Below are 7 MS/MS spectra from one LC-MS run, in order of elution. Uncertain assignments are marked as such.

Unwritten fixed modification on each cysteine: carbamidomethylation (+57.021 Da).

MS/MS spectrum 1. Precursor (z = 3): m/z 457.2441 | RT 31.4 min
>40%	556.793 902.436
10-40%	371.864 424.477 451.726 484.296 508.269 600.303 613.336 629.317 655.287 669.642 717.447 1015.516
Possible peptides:
- LGSPLSW(ox)EHVTK: 75%
- other: 25%
Peaks accounted for: 484.30: y4 | 613.34: y5 | 902.44: y7 | 451.73: y7++ | 1015.52: y8 | 508.27: y8++ | 556.79: y9++ | 600.30: y10++

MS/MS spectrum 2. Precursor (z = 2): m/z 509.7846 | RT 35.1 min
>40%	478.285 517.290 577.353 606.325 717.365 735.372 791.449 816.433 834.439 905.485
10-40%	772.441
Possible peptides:
- LAVEAW(diox)GLK: 85%
- other: 15%
Modifications: dioxidation on W6
Molecular formula: C47H75N11O14
Peaks accounted for: 606.33: y5 | 735.37: y6 | 834.44: y7 | 905.49: y8 | 717.37: y6-H2O | 816.43: y7-H2O

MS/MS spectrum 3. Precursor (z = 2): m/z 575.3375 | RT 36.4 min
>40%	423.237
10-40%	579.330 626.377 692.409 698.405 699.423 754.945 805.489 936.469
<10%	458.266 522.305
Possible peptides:
- ATTALLGVPLGH: 90%
Modifications: none
Molecular formula: C52H88N14O15
Peaks accounted for: 423.24: y4 | 522.31: y5 | 579.33: y6 | 692.41: y7 | 805.49: y8 | 458.27: b5

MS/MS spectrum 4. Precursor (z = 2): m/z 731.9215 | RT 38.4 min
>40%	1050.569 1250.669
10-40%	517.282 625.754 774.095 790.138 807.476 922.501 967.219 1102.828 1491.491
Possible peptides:
- IVSIQN(deam)GYSLLVR: 90%
Modifications: deamidation on N6
Molecular formula: C66H111N17O20
Peaks accounted for: 807.48: y7 | 922.50: y8 | 1050.57: y9 | 1250.67: y11

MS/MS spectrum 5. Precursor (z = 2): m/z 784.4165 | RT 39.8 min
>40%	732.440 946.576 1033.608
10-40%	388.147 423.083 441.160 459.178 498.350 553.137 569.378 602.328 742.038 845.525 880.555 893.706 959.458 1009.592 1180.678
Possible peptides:
- TGNDFSTLYAPLIR: 90%
Modifications: none
Molecular formula: C71H110N18O22
Peaks accounted for: 569.38: y5 | 732.44: y6 | 845.53: y7 | 946.58: y8 | 1033.61: y9 | 1180.68: y10 | 388.15: b4

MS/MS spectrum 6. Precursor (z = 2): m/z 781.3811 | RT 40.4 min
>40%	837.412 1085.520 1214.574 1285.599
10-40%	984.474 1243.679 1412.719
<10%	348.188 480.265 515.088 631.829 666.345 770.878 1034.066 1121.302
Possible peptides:
- YLAETFGNWASFR: 99%
Modifications: none
Molecular formula: C74H100N18O20
Peaks accounted for: 480.27: y4 | 666.35: y5 | 837.41: y7 | 984.47: y8 | 1085.52: y9 | 1214.57: y10 | 1285.60: y11 | 348.19: b3

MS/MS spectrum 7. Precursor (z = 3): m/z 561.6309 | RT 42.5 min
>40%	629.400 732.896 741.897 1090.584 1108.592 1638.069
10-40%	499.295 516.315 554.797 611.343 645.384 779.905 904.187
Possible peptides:
- AEGGFLGADVILQQLK and an aluminium ion in place of three protons (+23.958 Da), position not fixed by the fragments: 40%
- other: 60%
Peaks accounted for: 516.32: y4 | 629.40: y5 | 1108.59: y10 | 554.80: y10++ | 611.34: y11++ | 741.90: y14++ | 1090.58: y10-H2O | 732.90: y14-H2O++

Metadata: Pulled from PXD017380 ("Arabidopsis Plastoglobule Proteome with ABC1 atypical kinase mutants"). The specimen is from Arabidopsis thaliana. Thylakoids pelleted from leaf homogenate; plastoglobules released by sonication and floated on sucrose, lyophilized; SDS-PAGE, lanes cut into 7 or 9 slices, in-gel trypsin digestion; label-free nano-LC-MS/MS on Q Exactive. Digestion was done with trypsin. Instrument used: Q Exactive.